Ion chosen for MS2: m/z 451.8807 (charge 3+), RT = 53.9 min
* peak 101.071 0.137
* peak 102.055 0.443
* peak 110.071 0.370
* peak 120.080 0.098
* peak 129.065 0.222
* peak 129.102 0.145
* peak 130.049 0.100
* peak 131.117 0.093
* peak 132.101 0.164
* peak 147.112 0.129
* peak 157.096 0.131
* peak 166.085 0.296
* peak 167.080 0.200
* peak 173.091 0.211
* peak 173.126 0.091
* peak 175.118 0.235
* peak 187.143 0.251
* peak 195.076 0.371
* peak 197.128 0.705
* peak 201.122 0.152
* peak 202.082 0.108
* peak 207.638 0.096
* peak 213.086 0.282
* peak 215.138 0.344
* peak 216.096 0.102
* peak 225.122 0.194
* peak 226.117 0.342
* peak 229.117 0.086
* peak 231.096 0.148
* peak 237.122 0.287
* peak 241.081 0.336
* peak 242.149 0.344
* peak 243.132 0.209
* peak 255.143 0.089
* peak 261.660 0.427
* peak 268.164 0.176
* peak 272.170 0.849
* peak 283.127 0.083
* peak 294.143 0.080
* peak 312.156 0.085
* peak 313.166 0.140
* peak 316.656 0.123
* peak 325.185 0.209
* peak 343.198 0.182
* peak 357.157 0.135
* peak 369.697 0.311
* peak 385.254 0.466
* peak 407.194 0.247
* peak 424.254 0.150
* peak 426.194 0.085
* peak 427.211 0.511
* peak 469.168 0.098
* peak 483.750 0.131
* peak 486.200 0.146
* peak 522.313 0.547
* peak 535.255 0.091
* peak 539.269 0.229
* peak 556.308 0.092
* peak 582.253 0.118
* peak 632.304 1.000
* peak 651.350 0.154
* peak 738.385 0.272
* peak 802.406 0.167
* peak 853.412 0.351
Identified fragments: 175.118 y1; 272.170 y2; 385.254 y3; 522.313 y4; 261.660 y4++; 651.350 y5; 738.385 y6; 369.697 y6++; 853.412 y7; 427.211 y7++; 483.750 y8++; 255.143 y2-NH3; 539.269 y9-H2O++; 241.081 b2-H2O; 102.055 a1; 231.096 a2; 469.168 int(DSEH); 110.071 imm. H
Call: EEELDSEHLPR
Est. probability: 0.99
Calculated mass: 1352.6208 Da | Mass error: -0.4 ppm | Share of listed intensity explained: 39%

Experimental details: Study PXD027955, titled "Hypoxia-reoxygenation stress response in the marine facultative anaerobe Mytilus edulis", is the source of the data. Sample origin: Mytilus edulis. Experimental condition: material: digestive gland mitochondria; extract: phosphoprotein enrichment; treatment: hypoxia-reoxygenation (10 min anoxia, 15 min reoxygenation). The peptides result from digestion with trypsin. Run on Q Exactive.